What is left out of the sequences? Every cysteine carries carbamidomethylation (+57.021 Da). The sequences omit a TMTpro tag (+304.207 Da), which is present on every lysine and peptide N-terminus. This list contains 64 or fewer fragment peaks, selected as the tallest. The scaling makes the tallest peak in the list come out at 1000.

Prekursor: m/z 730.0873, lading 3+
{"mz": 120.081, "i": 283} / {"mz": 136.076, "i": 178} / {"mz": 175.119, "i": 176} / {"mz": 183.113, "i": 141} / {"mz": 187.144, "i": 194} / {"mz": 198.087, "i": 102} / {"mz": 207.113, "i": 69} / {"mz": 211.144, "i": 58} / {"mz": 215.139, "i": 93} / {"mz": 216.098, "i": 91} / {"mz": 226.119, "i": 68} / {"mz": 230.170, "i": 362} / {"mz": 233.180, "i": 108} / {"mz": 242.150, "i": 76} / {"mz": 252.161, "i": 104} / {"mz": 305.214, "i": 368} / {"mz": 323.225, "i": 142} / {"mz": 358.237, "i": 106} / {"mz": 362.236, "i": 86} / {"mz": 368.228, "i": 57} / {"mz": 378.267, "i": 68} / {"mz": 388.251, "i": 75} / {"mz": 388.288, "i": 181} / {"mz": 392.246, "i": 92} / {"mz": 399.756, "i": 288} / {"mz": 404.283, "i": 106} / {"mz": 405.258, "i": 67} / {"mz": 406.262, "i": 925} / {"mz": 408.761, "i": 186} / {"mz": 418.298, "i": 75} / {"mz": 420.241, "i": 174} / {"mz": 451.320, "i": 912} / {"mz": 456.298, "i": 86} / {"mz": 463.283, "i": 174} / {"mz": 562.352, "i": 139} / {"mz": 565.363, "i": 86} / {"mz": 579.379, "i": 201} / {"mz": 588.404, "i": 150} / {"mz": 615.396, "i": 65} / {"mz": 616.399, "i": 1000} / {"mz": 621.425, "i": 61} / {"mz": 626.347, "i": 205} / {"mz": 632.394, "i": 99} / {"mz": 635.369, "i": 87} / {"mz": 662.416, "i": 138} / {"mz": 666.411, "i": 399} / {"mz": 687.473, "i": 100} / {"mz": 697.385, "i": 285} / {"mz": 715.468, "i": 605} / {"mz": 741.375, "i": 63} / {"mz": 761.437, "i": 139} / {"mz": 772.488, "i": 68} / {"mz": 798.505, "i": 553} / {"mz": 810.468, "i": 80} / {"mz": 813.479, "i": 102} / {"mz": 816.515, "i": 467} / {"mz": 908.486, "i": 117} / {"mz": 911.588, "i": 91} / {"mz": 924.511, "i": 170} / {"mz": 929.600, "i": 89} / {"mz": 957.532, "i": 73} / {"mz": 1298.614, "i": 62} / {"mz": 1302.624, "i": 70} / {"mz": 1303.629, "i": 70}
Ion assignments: 451.32 y1, 579.38 y2, 666.41 y3, 813.48 y4, 957.53 y6, 406.26 b1, 616.40 b3, 715.47 b4, 816.52 b5, 929.60 b6, 562.35 y2-NH3, 798.51 b5-H2O, 911.59 b6-H2O, 378.27 a1, 588.40 a3, 687.47 a4, 187.14 int TI-CO, 198.09 int QS-H2O, 211.14 int PL, 215.14 int TI, 216.10 int QS, 242.15 int IQ, 120.08 immonium F, 305.21 cleaved tag
Best hit: TPLVTIQSSGSFSQK
Estimated confidence: secure
Monoisotopic mass: 2187.2396 Da
Precursor mass error: +0.2 ppm
Explained intensity: 59%
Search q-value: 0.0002
Protein match: Murinoglobulin-1 (Mug1, Q03626)
Protein positions: 1288-1302
Protein's organism: Rattus norvegicus
Order taken from the database: P2-L3, Q7-S9, G10-S11

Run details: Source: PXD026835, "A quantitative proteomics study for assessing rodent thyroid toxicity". The sample was sourced from Rattus norvegicus. Male Wistar rats were fed the direct thyroid toxicant propylthiouracil or the indirect toxicant phenytoin at two doses for 2 or 4 weeks, or 4 weeks plus 2 weeks recovery, with vehicle-diet controls, to study thyroid toxicity by multi-omics. Liver and thyroid proteomes were measured in TMTpro 16-plex mixes, each combining treatment groups, controls and a pooled reference. The runs here are the two fractions of one liver TMT mix. Digested with trypsin. Fragmentation: HCD; instrument: Q Exactive HF.